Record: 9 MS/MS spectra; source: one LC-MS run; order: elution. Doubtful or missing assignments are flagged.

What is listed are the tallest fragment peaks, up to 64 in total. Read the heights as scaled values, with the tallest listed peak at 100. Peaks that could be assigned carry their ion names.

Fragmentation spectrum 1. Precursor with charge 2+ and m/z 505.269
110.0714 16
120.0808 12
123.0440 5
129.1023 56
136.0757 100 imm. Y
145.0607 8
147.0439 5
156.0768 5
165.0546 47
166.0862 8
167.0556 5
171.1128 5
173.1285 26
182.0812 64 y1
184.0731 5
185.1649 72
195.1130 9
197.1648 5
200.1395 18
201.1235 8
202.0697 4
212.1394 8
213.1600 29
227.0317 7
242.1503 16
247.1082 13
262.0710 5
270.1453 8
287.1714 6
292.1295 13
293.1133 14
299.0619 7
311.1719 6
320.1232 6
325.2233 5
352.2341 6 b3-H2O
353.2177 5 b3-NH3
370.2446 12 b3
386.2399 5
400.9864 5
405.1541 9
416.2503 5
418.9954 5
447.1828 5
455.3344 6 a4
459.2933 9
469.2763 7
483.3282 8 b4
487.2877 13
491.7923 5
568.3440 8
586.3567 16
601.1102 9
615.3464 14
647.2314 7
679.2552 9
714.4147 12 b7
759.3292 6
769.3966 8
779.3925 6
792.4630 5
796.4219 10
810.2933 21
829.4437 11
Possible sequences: {"KIQISGSNY": 0.85}
Calculated monoisotopic mass: 1008.5240 Da
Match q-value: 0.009
From protein: E3 ubiquitin-protein ligase XIAP (XIAP, P98170)
Species: Homo sapiens
Measured neutral mass: 1008.523 Da

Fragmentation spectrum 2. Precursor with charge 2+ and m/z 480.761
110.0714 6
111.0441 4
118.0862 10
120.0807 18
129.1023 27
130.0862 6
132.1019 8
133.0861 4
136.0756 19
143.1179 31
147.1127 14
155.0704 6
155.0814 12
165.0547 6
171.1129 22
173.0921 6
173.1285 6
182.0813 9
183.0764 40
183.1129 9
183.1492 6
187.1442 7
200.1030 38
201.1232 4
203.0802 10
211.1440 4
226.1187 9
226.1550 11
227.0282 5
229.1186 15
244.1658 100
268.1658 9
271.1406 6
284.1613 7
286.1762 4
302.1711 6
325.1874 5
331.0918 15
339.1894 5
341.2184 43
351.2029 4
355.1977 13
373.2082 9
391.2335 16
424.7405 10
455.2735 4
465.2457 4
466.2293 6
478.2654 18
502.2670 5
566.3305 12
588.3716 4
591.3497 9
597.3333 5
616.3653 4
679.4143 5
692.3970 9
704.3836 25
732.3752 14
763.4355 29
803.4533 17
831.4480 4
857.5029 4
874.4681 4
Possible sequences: unassigned
Measured neutral mass: 959.507 Da

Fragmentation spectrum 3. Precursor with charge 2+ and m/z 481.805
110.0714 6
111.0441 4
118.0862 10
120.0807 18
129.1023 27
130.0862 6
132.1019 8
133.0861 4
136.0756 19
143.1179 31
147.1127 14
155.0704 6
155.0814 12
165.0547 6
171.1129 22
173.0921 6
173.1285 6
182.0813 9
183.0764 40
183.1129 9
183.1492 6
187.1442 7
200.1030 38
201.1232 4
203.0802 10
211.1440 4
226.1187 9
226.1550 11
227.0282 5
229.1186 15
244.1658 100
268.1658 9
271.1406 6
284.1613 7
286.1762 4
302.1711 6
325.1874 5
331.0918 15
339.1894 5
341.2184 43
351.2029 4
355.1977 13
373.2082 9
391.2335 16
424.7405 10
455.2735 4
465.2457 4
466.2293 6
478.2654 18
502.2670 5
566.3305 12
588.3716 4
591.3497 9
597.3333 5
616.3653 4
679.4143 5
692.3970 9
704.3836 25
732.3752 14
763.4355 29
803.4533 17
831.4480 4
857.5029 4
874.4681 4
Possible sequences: not identified
Measured neutral mass: 961.595 Da
Part of the spectrum fits: AQATISFPK (2+, m/z 481.77): 147.1127: y1; 200.1030: b2; 244.1658: y2; 271.1406: b3; 391.2335: y3; 478.2654: y4; 591.3497: y5; 692.3970: y6; 763.4355: y7

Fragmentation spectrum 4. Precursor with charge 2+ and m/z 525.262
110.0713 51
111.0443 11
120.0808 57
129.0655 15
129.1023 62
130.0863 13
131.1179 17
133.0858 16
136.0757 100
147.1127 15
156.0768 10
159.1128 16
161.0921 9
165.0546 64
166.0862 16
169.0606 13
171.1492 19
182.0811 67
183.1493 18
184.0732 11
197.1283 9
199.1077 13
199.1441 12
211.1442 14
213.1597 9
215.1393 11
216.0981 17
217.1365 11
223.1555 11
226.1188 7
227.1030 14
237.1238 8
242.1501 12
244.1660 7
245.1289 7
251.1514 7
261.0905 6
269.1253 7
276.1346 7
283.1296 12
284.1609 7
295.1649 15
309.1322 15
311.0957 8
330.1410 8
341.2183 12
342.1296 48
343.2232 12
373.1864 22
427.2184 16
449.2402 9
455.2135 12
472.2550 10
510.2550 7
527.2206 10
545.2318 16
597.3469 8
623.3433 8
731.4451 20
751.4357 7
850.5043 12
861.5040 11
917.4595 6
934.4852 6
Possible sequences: no confident match
Measured neutral mass: 1048.509 Da

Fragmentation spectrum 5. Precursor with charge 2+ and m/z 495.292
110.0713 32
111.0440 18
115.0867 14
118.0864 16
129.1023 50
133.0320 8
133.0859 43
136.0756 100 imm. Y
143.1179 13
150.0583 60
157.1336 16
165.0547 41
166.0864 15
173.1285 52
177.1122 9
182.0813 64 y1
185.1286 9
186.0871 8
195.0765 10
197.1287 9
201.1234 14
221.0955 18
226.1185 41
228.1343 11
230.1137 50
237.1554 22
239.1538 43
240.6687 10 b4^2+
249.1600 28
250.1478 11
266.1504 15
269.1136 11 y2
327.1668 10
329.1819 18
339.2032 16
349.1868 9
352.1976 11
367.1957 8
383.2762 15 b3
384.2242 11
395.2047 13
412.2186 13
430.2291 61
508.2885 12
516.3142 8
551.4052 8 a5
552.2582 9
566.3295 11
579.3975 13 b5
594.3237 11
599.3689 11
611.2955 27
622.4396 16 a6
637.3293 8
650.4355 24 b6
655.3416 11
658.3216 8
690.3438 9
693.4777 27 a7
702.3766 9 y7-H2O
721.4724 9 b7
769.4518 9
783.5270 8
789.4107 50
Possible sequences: {"RILPVAASY": 0.95}
Calculated monoisotopic mass: 988.5706 Da
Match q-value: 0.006
From protein: Gamma-tubulin complex component 2 (TUBGCP2, Q9BSJ2)
Species: Homo sapiens
Measured neutral mass: 988.569 Da

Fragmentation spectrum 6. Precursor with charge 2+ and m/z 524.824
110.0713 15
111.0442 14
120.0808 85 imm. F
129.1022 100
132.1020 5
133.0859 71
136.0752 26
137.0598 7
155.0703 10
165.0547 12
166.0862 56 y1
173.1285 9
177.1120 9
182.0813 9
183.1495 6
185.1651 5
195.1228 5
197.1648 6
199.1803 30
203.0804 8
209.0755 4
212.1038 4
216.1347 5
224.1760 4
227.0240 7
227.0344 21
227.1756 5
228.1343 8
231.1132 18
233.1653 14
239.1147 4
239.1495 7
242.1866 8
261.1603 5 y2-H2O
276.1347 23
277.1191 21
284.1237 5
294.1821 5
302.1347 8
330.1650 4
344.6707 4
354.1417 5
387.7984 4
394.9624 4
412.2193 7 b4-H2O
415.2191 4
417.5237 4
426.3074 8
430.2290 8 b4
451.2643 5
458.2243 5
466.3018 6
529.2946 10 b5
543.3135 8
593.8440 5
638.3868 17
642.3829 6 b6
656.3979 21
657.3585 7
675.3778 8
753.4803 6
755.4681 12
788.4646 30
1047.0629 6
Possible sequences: {"KVSDVLKLF": 0.65}
Measured neutral mass: 1047.633 Da

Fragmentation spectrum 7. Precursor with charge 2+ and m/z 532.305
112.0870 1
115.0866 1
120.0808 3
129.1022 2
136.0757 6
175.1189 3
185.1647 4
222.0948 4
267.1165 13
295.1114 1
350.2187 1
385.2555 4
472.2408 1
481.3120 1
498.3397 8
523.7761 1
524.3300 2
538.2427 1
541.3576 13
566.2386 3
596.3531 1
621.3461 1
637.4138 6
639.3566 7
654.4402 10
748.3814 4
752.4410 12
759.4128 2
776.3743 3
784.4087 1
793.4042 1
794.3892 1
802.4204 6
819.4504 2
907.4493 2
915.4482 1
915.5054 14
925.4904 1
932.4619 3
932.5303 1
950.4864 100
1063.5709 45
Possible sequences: none found
Measured neutral mass: 1062.595 Da
Part of the spectrum fits: MYDRPLRL (2+, m/z 532.29): 295.1114: b2; 498.3397: y4; 566.2386: b4; 654.4402: y5; 776.3743: b6; 932.5303: y7

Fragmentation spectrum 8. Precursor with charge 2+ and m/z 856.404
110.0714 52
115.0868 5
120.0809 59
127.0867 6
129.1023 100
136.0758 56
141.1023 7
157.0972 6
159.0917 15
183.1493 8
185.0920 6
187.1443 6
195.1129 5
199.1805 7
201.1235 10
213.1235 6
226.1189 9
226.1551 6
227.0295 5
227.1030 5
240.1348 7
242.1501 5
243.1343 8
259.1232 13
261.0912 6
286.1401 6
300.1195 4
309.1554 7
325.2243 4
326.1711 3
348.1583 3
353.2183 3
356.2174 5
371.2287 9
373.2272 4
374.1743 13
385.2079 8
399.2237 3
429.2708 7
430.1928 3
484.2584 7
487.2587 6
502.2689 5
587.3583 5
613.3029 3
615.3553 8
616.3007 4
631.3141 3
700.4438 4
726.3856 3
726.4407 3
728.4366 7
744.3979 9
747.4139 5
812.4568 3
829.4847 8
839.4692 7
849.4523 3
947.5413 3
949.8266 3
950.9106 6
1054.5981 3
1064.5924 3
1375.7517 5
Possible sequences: no peptide assigned
Measured neutral mass: 1710.793 Da

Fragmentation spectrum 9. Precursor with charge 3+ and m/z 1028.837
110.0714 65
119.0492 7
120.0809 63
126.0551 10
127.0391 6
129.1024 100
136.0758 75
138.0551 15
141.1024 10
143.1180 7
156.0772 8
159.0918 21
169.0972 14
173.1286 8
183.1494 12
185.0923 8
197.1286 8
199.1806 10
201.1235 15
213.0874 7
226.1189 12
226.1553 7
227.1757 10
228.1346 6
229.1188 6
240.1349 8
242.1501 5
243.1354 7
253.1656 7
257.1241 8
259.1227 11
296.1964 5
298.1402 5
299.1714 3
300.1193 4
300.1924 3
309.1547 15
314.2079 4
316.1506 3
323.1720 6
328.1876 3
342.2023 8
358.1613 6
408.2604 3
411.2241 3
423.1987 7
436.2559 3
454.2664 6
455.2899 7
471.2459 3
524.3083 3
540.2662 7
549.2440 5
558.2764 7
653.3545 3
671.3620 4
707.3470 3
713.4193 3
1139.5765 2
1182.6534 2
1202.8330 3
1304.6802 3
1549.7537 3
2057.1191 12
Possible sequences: unassigned
Measured neutral mass: 3083.489 Da

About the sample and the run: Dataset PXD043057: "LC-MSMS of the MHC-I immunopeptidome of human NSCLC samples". The sample material stems from Homo sapiens. No protease digestion was performed before the peptides were measured. Measurements were performed with orbitrap as the instrument.